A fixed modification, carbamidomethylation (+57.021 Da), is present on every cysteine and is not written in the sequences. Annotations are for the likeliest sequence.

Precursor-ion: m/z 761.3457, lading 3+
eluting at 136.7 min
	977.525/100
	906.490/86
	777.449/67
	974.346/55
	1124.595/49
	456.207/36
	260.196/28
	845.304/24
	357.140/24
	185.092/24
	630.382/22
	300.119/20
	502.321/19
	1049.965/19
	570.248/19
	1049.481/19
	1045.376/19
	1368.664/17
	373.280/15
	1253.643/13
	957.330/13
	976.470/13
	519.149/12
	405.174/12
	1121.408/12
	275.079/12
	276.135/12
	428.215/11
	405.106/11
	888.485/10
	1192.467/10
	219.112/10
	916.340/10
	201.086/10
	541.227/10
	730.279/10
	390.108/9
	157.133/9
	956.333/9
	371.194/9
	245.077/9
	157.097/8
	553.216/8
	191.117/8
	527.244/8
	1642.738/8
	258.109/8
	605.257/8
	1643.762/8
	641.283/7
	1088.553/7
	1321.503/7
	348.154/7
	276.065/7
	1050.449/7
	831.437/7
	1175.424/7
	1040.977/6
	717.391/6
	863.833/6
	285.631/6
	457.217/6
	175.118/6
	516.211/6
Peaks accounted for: y2 (260.20) | y3 (373.28) | y4 (502.32) | y5 (630.38) | y6 (777.45) | y7 (906.49) | y8 (977.53) | y9 (1124.60) | y10 (1253.64) | y11 (1368.66) | y13 (1642.74) | y18(2+) (1049.48) | b2 (185.09) | b6 (541.23) | y7-H2O (888.49) | a2 (157.10) | internal FA-CO (191.12) | internal AE (201.09) | internal FA (219.11) | internal DE (245.08) | internal QE (258.11) | internal NC (275.08) | internal CD (276.07) | internal FQ (276.14) | internal PSD (300.12) | internal EFA (348.15) | internal PSDG (357.14) | internal QEL (371.19) | internal NCD (390.11) | internal CDE (405.11) | internal EFQ (405.17) | internal PSDGV (456.21) | internal NCDE (519.15) | internal PSDGVN (570.25)
Best match: (ac)-AAPSDGVNCDEFAEFQELLK
Assignment confidence: confident, 99%
Alternative assignments: none
Mods: acetylation on the N-terminus
Calculated mass: 2281.0209 Da
Explained intensity: 69%
Backbone bonds with an ion: 13 of 19
Source protein: Protein MIX23 (Mix23, G3HAJ9)
Species: Cricetulus griseus
Residues whose order the peaks leave open: A1-A2, P3-G6, N8-C9, L19-K20

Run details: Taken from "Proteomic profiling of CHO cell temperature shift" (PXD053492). Material from Cricetulus griseus was analysed. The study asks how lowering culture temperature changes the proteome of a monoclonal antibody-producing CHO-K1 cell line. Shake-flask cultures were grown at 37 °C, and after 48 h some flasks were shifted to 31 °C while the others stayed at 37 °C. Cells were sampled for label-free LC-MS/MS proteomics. The sample: strain: CHO-K1 (monoclonal antibody producing); material: cells; medium: SFM-II; treatment: temperature shift to 31 °C. The protease here was trypsin. Instrument and fragmentation method: Orbitrap Eclipse, HCD.